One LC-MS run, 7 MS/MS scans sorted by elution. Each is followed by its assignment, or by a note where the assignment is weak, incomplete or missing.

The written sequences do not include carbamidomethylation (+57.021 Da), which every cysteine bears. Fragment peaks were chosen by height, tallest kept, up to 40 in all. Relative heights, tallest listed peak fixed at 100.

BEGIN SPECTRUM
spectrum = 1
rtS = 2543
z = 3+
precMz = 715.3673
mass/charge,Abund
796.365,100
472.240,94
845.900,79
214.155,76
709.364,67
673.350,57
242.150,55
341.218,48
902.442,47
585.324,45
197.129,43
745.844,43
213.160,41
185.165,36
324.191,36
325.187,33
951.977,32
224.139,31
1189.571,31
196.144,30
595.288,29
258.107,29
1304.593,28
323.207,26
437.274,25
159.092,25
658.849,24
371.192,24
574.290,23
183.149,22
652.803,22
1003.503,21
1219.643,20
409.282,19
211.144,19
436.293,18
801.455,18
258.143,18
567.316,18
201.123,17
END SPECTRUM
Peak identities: y6 (673.350) | y9 +SDK (1003.503) | y11 +GE (1189.571) | y11++ (595.288) | y12 +D (1304.593) | y12++ (652.803) | y13++ +W (745.844) | y14++ +T (796.365) | y15++ +V (845.900) | y16++ +I (902.442) | y17++ +V (951.977) | b2 +QL (242.150) | b3 +V (341.218) | y2-H2O (258.143) | y4-NH3 (472.240) | b2-H2O (224.139) | b3-H2O (323.207) | b3-NH3 (324.191) | b4-H2O (436.293) | b4-NH3 (437.274) | a2 (214.155) | precursor-H2O+++ (709.364) | int. LV-CO (185.165) | int. VT (201.123) | int. LV (213.160) | imm W (159.092)
Sequence: QLVIVTWDGESDKPSNVEK (moderate, 75%)
Precursor neutral mass: 2143.080 Da

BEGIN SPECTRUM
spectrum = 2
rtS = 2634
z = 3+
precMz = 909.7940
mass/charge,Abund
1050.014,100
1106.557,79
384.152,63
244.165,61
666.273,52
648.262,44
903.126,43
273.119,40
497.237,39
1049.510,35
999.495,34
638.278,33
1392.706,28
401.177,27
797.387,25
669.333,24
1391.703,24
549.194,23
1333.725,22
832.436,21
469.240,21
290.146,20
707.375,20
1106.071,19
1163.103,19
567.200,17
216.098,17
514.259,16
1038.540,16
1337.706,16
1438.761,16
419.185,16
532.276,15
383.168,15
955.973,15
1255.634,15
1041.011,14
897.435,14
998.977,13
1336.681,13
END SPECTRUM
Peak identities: y2 +DR (290.146) | y3 +E (419.185) | y4 +L (532.276) | y5 +H (669.333) | y6 +Q (797.387) | y8 +QI (1038.540) | y11 +GLQ (1336.681) | y17++ (998.977) | y18++ +T (1049.510) | y19++ +I (1106.071) | b2 +QS (216.098) | b3 +G (273.119) | b4 +Q (401.177) | b5 +I (514.259) | y18-NH3++ (1041.011) | b4-H2O (383.168) | b4-NH3 (384.152) | b5-NH3 (497.237) | precursor-NH3+++ (903.126) | y18++ 13C (1050.014)
Sequence: QSGQIITSTQNETGLQQIQHLEDR as its M+3 isotope (moderate, 65%) / QSGQIITSTQN(deam)ETGLQQIQHLEDR as its M+2 isotope (very weak, 25%) / QSGQIITSTQ(deam)NETGLQQIQHLEDR as its M+2 isotope (very weak, 5%)
The 1 Da shift has two readings: isotope or deamidation.
Organism: Psylliodes chrysocephalus
Precursor neutral mass: 2726.360 Da (M+3 peak)

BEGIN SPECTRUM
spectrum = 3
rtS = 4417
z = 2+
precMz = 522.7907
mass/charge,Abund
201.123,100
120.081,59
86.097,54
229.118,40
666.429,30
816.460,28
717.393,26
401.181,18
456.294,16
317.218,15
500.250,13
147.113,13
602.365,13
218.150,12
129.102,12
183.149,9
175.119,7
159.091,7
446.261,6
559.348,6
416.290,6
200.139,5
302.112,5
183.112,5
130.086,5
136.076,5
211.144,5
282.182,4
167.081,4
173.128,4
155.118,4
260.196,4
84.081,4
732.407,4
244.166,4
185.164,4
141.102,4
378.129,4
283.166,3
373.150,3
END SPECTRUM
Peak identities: y1 +K (147.113) | y2 +A (218.150) | y3 +V (317.218) | y4 +V (416.290) | y5 +W (602.365) | y6 +D (717.393) | y7 +V (816.460) | b2 +N(deam)L (229.118) | y1-H2O (129.102) | y1-NH3 (130.086) | y2-H2O (200.139) | a2 (201.123) | int. DW (302.112) | int. VDW (401.181) | int. VDWV (500.250) | imm K-NH3 (84.081) | imm L/I (86.097) | imm W (159.091)
Sequence: N(deam)LVDWVVAK (very strong, 98%)
Bond coverage: 7 of 8
Organism: Psylliodes chrysocephalus
Precursor neutral mass: 1043.567 Da

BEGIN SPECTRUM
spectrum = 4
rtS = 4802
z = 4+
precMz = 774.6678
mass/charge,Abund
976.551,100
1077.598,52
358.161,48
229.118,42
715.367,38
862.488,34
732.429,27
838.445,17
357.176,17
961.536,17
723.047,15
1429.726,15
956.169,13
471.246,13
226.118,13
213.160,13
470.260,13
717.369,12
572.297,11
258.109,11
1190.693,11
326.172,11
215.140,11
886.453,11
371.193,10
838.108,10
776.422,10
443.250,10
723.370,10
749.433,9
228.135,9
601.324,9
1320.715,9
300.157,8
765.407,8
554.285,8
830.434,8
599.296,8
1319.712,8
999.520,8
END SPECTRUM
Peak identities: y6 (749.433) | y10++ (601.324) | y12 +PM (1429.726) | y12++ (715.367) | y17++ (999.520) | y21+++ (838.108) | b2 +LV (213.160) | b4 +QE (470.260) | y21+++ 13C (838.445)
Sequence: LVQEIWNTLNKLNVPMDISHYNALLR as its M+1 isotope (moderate, 75%) / LVQEIWN(deam)TLNKLNVPMDISHYNALLR (very weak, 5%)
The 1 Da shift has two readings: isotope or deamidation.
Precursor neutral mass: 3094.642 Da (M+1 peak)

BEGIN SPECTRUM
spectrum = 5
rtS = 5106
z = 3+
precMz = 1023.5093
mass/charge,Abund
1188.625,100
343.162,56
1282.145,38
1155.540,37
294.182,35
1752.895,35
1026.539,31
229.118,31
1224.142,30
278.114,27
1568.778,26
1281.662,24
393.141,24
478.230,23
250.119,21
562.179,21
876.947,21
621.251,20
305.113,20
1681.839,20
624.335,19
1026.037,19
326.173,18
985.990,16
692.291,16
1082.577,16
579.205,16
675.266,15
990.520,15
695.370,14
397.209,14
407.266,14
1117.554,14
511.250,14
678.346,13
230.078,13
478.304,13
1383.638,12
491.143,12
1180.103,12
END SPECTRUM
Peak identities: y2 +FK (294.182) | y3 +I (407.266) | y4 +A (478.304) | y9 (1117.554) | y13 (1568.778) | y15 +AI (1752.895) | y15++ (876.947) | y17++ +NI (990.520) | y18++ +A (1026.037) | y19++ +I (1082.577) | y21++ +PD (1188.625) | y22++ +A (1224.142) | y23++ +D (1281.662) | b2 +LD (229.118) | b3 +N (343.162) | b5 +YD (621.251) | b6 +A (692.291) | y21-NH3++ (1180.103) | b6-NH3 (675.266) | int. DN (230.078) | int. NY-CO (250.119) | int. NY (278.114) | int. PDI (326.173) | int. DNY (393.141) | int. APDI (397.209) | int. PDIAN (511.250) | int. PDIANI (624.335) | y18++ 13C (1026.539)
Sequence: LDNYDAPDIANIAINSHLYEEAFAIFK as its M+1 isotope (very strong, 99%)
Bond coverage: 14 of 26
Organism: Psylliodes chrysocephalus
Precursor neutral mass: 3067.506 Da (M+1 peak)

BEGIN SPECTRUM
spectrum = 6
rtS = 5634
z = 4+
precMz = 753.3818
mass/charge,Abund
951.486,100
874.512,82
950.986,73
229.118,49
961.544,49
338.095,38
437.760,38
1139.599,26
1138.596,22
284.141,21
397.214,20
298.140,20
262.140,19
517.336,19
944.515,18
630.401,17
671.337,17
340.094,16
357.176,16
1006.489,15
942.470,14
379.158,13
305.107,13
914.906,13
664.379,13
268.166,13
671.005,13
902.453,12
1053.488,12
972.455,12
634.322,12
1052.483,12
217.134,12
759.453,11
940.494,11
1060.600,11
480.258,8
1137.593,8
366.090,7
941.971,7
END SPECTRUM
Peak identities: y5 (517.336) | y7 +EI (759.453) | y10 +TAE (1060.600) | b2 +DL (229.118) | b3-H2O (298.140) | b4-H2O (397.214)
Sequence: DLSVYDDVDVDELLDKLTAEEISVLAK as its M+3 isotope (weak, 60%)
Precursor neutral mass: 3009.498 Da (M+3 peak)

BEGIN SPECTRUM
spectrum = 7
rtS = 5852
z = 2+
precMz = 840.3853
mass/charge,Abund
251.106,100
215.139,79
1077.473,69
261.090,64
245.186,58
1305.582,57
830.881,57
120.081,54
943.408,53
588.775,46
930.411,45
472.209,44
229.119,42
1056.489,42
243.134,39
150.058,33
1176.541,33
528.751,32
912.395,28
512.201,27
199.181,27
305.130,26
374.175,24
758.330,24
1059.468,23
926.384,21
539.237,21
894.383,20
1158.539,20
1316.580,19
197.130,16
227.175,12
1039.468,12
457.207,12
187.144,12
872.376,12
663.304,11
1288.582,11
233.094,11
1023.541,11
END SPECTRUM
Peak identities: y1 +M (150.058) | y2 +T (251.106) | b7 (758.330) | b8 +N (872.376) | b9 +A (943.408) | b10 +I (1056.489) | b12 +ME (1316.580) | y2-H2O (233.094) | b9-NH3 (926.384) | b10-NH3 (1039.468) | a12 (1288.582) | int. IME (374.175)
Sequence: NN(deam)SNDIVNAIMELTM (weak, 50%) / NNSN(deam)DIVNAIMELTM (weak, 40%) / N(deam)NSNDIVNAIMELTM (very weak, 10%)
Same sequence; the site is what is uncertain.
Organism: Psylliodes chrysocephalus
Precursor neutral mass: 1678.756 Da

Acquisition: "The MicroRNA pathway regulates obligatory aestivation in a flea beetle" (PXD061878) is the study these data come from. The biological source of the sample is Psylliodes chrysocephalus. Recorded for this sample: material: whole body, adult females (pool of 4). Enzyme used for proteolysis: trypsin. Instrument and fragmentation method: Q Exactive, HCD.